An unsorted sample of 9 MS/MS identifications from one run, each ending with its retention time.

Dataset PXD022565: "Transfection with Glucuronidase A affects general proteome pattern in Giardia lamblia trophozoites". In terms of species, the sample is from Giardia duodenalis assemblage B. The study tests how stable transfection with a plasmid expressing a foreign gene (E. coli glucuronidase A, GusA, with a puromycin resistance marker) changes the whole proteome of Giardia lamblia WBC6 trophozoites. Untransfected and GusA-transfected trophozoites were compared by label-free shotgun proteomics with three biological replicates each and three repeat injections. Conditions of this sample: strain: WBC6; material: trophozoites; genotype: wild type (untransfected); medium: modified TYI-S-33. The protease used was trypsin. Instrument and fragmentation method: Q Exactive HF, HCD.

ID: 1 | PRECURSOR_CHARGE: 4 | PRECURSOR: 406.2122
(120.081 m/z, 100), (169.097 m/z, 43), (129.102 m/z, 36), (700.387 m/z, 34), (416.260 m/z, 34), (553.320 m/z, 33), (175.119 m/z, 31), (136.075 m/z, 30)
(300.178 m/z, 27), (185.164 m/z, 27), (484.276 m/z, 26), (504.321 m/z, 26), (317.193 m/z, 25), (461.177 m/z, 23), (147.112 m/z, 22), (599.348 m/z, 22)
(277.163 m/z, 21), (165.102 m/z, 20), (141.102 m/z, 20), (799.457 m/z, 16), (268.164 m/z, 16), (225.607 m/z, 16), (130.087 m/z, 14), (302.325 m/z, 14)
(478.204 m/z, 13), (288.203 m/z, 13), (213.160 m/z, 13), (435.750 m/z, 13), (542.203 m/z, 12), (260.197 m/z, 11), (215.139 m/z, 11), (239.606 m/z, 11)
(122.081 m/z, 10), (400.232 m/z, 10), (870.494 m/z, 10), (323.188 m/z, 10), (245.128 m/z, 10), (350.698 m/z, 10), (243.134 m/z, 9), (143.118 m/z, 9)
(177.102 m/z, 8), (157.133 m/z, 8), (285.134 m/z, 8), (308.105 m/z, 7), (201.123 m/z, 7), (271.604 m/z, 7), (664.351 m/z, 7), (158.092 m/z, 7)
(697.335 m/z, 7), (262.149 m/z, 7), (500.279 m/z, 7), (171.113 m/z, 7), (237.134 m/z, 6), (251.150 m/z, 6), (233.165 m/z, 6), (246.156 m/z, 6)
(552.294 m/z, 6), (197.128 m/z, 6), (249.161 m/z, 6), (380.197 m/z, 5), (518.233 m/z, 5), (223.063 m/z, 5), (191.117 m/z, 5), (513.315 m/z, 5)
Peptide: M(+15.99)AGEHLPAVFHVAAR (confidence 0.98)
Explained peaks: [(120.081, "imm F"), (169.097, "internal PA"), (700.387, "y6"), (416.260, "y4"), (553.320, "y5"), (175.119, "y1"), (484.276, "y9^2"), (317.193, "y3"), (277.163, "y5^2"), (141.102, "internal PA-28"), (799.457, "y7"), (268.164, "internal PAV"), (478.204, "b5-64"), (435.750, "y8^2"), (542.203, "b5"), (400.232, "y7^2"), (870.494, "y8"), (323.188, "y9^3"), (350.698, "y6^2"), (143.118, "internal AV-28"), (285.134, "internal FH"), (271.604, "b5^2"), (158.092, "y1-17"), (171.113, "internal AV"), (237.134, "internal HV"), (251.150, "internal HL"), (246.156, "y2"), (552.294, "internal PAVFH")]
tR = 32.4 min

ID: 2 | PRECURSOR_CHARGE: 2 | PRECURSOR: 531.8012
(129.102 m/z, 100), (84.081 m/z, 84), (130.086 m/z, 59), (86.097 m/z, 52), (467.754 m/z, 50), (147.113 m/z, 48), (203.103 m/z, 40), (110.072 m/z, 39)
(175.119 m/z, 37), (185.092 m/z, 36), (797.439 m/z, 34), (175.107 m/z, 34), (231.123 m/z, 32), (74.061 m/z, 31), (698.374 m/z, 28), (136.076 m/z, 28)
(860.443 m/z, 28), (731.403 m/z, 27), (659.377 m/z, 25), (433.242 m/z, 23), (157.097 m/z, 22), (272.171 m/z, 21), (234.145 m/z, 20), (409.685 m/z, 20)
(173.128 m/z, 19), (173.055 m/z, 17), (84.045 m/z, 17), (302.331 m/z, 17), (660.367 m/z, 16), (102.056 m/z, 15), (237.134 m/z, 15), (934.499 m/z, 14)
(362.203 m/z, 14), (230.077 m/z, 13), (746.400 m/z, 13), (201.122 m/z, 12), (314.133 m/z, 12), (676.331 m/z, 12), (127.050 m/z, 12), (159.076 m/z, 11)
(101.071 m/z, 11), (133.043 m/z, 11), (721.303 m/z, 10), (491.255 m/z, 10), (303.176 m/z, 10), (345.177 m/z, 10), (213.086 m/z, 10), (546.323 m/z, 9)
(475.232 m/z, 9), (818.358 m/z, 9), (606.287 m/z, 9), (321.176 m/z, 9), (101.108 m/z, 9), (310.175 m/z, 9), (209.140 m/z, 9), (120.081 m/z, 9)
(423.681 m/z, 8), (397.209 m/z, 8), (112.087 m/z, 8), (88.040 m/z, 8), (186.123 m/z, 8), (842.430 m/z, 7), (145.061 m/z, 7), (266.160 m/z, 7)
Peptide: KHVSTLSYK (confidence 0.99)
Explained peaks: [(129.102, "y1-18"), (84.081, "imm K-17"), (130.086, "y1-17"), (86.097, "imm L/I"), (467.754, "y8^2"), (147.113, "y1"), (110.072, "imm H"), (797.439, "y7"), (74.061, "imm T"), (698.374, "y6"), (136.076, "imm Y"), (934.499, "y8"), (101.108, "a1"), (310.175, "y2"), (397.209, "y3"), (266.160, "b2")]
Probable second peptide in the scan: TTEANLAQSK (2+, m/z 531.78): b2 203.103, y2 234.145, y3 362.203, y4 433.242, y5 546.323, y6 660.367, y7 731.403, y8 860.443
tR = 14.0 min

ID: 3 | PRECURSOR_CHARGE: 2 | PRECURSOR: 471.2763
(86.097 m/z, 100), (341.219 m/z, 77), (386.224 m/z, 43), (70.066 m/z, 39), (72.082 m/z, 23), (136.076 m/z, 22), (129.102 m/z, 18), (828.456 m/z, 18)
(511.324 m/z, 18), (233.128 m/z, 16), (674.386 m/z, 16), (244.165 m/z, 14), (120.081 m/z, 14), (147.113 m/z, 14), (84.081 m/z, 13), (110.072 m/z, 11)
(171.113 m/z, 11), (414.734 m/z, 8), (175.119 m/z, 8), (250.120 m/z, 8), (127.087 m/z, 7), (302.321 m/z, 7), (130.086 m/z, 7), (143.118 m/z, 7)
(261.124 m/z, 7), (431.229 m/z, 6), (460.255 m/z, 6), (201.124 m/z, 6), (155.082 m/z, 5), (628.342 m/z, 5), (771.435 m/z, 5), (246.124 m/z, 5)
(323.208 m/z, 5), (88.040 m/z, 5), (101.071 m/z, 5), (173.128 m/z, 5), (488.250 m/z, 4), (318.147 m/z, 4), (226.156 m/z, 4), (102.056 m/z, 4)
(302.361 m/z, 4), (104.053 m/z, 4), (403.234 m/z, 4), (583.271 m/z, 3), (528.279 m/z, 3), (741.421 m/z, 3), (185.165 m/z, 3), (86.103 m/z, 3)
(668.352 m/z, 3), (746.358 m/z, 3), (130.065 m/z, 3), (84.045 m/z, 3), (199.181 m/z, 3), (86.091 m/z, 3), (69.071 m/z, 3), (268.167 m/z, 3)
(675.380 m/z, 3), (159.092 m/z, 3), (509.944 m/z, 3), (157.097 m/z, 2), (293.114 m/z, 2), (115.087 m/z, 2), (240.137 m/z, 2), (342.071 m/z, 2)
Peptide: IGPYGLPPK (confidence 0.99)
Explained peaks: [(86.097, "imm L/I"), (341.219, "y3"), (386.224, "y7^2"), (70.066, "imm P"), (136.076, "imm Y"), (129.102, "y1-18"), (828.456, "y8"), (511.324, "y5"), (233.128, "internal PY-28"), (674.386, "y6"), (244.165, "y2"), (147.113, "y1"), (84.081, "imm K-17"), (171.113, "b2"), (414.734, "y8^2"), (127.087, "internal GP-28"), (130.086, "y1-17"), (143.118, "a2"), (261.124, "internal PY"), (431.229, "b4"), (460.255, "a5"), (155.082, "internal GP"), (771.435, "y7"), (323.208, "y3-18"), (488.250, "b5"), (318.147, "internal GPY"), (226.156, "y2-18"), (403.234, "a4"), (528.279, "internal PYGLP"), (268.167, "b3")]
tR = 29.0 min

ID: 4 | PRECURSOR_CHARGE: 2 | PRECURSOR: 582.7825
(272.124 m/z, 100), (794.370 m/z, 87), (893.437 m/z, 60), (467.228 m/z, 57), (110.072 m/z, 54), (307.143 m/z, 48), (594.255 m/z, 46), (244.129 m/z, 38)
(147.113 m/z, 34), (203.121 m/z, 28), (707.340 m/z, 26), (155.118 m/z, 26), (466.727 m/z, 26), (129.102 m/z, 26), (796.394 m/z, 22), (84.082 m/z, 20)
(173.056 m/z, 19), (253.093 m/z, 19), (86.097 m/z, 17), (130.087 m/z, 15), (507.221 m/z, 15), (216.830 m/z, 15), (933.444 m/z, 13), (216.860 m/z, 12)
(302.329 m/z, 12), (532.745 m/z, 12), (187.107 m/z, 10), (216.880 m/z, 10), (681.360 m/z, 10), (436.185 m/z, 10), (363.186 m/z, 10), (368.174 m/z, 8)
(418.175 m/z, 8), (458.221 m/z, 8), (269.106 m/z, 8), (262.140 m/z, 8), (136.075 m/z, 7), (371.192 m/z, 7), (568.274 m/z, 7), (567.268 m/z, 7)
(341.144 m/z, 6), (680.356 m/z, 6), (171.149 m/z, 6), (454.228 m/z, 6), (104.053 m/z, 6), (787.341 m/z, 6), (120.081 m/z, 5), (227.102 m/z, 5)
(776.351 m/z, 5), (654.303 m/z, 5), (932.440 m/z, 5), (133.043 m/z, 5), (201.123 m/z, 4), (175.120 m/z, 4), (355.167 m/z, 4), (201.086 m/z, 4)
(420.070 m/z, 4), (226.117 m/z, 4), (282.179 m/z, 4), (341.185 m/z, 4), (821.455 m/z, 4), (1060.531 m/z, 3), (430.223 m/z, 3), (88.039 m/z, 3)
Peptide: DGVVSLSAEC(+57.02)K (confidence 0.99)
Explained peaks: [(272.124, "b3"), (794.370, "y7"), (893.437, "y8"), (307.143, "y2"), (594.255, "y5"), (244.129, "a3"), (147.113, "y1"), (707.340, "y6"), (129.102, "y1-18"), (84.082, "imm K-17"), (173.056, "b2"), (86.097, "imm L/I"), (130.087, "y1-17"), (507.221, "y4"), (187.107, "internal VS"), (436.185, "y3"), (418.175, "y3-18"), (458.221, "b5"), (371.192, "b4"), (133.043, "imm C(cam)"), (201.123, "internal SL"), (201.086, "internal AE"), (88.039, "a1")]
tR = 24.8 min

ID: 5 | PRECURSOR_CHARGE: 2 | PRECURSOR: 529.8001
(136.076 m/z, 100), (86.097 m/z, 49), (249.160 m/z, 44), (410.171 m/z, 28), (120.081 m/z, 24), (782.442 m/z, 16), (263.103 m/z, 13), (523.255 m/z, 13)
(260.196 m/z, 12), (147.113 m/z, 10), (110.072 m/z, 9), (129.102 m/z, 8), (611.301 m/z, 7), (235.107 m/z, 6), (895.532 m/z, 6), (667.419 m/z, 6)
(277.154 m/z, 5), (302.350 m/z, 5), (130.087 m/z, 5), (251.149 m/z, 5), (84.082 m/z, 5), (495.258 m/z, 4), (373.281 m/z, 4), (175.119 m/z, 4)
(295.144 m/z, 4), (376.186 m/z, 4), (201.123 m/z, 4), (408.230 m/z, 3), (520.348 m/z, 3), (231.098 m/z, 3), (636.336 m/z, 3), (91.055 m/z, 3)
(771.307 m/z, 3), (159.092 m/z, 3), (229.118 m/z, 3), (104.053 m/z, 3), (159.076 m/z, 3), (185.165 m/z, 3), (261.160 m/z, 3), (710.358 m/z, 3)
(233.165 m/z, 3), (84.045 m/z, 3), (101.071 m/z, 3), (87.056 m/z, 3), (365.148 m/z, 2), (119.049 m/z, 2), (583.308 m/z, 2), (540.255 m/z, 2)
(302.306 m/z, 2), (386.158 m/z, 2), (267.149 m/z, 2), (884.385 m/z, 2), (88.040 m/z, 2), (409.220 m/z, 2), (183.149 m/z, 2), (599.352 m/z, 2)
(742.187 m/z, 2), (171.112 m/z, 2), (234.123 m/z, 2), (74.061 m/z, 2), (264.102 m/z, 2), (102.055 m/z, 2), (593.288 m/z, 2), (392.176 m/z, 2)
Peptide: YLDFFIIK (confidence 0.99)
Explained peaks: [(136.076, "imm Y"), (86.097, "imm L/I"), (249.160, "a2"), (410.171, "internal DFF"), (120.081, "imm F"), (782.442, "y6"), (263.103, "internal DF"), (523.255, "internal LDFF"), (260.196, "y2"), (147.113, "y1"), (129.102, "y1-18"), (235.107, "internal DF-28"), (895.532, "y7"), (667.419, "y5"), (277.154, "b2"), (130.087, "y1-17"), (84.082, "imm K-17"), (373.281, "y3"), (295.144, "internal FF"), (376.186, "internal LDF"), (201.123, "internal LD-28"), (408.230, "internal FFI"), (520.348, "y4"), (229.118, "internal LD"), (261.160, "internal FI"), (233.165, "internal FI-28"), (267.149, "internal FF-28"), (88.040, "imm D")]
tR = 52.6 min

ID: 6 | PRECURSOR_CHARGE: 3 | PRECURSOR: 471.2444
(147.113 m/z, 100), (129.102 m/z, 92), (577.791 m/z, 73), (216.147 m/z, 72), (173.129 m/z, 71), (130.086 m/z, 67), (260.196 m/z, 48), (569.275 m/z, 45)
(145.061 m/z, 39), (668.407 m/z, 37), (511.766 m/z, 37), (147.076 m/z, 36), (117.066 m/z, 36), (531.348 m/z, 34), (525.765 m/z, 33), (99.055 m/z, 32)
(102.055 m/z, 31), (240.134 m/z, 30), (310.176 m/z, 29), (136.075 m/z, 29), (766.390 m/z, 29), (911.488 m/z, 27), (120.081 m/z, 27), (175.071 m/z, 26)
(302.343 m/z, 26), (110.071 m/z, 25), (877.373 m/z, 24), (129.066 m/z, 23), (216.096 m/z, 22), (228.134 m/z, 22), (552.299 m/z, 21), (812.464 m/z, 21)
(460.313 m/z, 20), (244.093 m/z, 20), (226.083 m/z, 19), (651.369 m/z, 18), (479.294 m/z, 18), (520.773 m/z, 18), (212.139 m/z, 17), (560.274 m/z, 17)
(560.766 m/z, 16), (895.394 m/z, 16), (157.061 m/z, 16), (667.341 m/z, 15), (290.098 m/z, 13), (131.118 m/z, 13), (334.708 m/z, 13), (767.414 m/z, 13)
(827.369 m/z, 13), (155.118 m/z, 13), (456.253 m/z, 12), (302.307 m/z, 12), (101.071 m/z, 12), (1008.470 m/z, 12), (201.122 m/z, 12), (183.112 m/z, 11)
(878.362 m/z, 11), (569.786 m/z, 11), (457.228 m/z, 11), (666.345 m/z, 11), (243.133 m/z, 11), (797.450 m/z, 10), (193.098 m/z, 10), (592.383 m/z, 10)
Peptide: GSLNENEHASILK (confidence 0.99)
Explained peaks: [(147.113, "y1"), (129.102, "y1-18"), (577.791, "y10^2"), (130.086, "y1-17"), (260.196, "y2"), (569.275, "y10-17^2"), (145.061, "b2"), (668.407, "y6"), (511.766, "y9-18^2"), (117.066, "a2"), (531.348, "y5"), (102.055, "imm E"), (240.134, "b3-18"), (911.488, "y8"), (110.071, "imm H"), (460.313, "y4"), (520.773, "y9^2"), (334.708, "y6^2"), (456.253, "y8^2"), (797.450, "y7")]
tR = 21.6 min

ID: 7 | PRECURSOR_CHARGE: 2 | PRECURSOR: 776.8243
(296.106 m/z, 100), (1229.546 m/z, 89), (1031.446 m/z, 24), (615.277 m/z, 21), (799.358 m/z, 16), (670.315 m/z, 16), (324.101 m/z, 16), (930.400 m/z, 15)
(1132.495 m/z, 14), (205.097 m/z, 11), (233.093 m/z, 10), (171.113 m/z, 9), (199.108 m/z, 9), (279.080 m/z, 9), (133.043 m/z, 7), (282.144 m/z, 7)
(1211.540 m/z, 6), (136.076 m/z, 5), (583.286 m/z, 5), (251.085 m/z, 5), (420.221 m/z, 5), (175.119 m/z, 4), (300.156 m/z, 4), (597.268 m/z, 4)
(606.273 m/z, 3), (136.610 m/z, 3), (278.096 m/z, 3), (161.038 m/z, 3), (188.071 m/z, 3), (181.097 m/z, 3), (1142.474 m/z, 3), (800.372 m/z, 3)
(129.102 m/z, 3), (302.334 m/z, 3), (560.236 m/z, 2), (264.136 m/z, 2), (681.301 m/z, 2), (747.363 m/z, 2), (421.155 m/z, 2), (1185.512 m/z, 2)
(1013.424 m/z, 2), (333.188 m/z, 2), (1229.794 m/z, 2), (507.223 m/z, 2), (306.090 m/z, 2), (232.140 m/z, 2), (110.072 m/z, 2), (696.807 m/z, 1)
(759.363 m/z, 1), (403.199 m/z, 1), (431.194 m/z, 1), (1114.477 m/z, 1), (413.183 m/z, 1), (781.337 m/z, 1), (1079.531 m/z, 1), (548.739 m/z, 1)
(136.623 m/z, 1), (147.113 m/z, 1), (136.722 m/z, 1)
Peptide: C(+57.02)YPTTMESYSTGR (confidence 0.99)
Explained peaks: [(296.106, "a2"), (1229.546, "y11"), (1031.446, "y9"), (615.277, "y11^2"), (799.358, "y7"), (670.315, "y6"), (324.101, "b2"), (930.400, "y8"), (1132.495, "y10"), (171.113, "internal PT-28"), (199.108, "internal PT"), (133.043, "a1"), (282.144, "internal PTT-18"), (1211.540, "y11-18"), (136.076, "imm Y"), (583.286, "y5"), (420.221, "y4"), (175.119, "y1"), (300.156, "internal PTT"), (606.273, "y11-18^2"), (181.097, "internal PT-18"), (560.236, "internal PTTME"), (421.155, "b3"), (333.188, "y3"), (507.223, "y9-18^2"), (306.090, "b2-18"), (232.140, "y2"), (696.807, "y12^2"), (431.194, "internal PTTM"), (1114.477, "y10-18")]
tR = 26.0 min

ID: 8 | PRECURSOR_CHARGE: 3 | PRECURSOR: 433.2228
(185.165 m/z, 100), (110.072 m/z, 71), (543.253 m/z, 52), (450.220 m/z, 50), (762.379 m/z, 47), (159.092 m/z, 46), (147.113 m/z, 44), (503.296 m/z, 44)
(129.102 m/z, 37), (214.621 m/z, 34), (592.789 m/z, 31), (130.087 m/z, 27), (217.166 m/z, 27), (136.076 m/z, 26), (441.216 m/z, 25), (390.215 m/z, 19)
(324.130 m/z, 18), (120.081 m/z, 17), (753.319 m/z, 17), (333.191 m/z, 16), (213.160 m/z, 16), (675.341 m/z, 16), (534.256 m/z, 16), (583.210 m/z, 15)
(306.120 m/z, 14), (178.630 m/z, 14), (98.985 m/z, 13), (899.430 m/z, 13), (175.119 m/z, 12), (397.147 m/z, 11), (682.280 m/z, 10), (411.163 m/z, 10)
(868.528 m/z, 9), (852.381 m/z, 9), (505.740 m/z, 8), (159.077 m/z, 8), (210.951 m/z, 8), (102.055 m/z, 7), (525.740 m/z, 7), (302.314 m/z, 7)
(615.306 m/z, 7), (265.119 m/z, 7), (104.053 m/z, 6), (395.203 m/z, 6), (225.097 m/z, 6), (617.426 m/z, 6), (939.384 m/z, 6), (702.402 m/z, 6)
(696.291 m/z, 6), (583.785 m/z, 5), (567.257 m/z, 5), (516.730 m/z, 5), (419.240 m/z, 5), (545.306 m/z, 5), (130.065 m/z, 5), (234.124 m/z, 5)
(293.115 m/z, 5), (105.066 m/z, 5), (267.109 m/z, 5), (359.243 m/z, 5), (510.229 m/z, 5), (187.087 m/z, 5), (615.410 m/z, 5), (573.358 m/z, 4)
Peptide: LVGEHSGDIGWK (confidence 0.99)
Explained peaks: [(185.165, "a2"), (110.072, "imm H"), (543.253, "y10^2"), (450.220, "y8^2"), (762.379, "y7"), (159.092, "imm W"), (147.113, "y1"), (503.296, "y4"), (129.102, "y1-18"), (592.789, "y11^2"), (130.087, "y1-17"), (441.216, "y8-18^2"), (390.215, "y3"), (324.130, "internal GEH"), (333.191, "y2"), (213.160, "b2"), (675.341, "y6"), (534.256, "y10-18^2"), (306.120, "internal GEH-18"), (899.430, "y8"), (397.147, "internal HSGD"), (411.163, "internal GEHS"), (505.740, "y9-18^2"), (102.055, "imm E"), (225.097, "internal HS"), (583.785, "y11-18^2"), (267.109, "internal EH")]
tR = 25.5 min

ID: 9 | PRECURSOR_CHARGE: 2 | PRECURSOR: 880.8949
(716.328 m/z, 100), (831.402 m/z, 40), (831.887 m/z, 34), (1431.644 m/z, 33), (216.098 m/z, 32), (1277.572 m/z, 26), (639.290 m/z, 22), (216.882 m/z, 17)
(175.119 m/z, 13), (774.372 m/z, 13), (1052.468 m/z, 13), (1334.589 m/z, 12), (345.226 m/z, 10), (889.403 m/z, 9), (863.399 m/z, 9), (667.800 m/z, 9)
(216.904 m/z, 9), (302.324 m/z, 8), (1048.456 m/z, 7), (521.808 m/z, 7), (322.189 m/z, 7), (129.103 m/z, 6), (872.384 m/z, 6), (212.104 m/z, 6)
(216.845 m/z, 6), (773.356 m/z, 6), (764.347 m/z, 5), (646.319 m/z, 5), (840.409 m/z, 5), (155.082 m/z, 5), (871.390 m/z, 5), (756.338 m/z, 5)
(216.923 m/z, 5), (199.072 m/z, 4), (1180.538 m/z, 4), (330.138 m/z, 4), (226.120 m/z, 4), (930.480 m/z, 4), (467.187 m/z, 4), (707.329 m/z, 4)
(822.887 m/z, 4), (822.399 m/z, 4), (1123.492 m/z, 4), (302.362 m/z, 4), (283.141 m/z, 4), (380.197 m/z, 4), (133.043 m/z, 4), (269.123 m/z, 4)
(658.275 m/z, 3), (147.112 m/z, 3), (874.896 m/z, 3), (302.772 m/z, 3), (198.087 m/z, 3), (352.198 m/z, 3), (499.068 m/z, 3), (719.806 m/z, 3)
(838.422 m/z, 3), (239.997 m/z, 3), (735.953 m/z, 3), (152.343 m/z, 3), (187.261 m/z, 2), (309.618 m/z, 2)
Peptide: NTNPGPGAYDQGEDAVR (confidence 0.99)
Explained peaks: [(716.328, "y14^2"), (1431.644, "y14"), (216.098, "b2"), (1277.572, "y12"), (639.290, "y12^2"), (175.119, "y1"), (774.372, "y7"), (1052.468, "y9"), (1334.589, "y13"), (345.226, "y3"), (889.403, "y8"), (667.800, "y13^2"), (872.384, "b9"), (212.104, "internal NP"), (773.356, "y15^2"), (764.347, "y15-18^2"), (646.319, "y6"), (155.082, "internal PG"), (871.390, "y8-18"), (199.072, "b2-17"), (1180.538, "y11"), (330.138, "b3"), (226.120, "internal PGA"), (467.187, "b5-17"), (707.329, "y14-18^2"), (1123.492, "y10"), (283.141, "internal GPGA"), (269.123, "internal NPG"), (198.087, "b2-18")]
tR = 22.2 min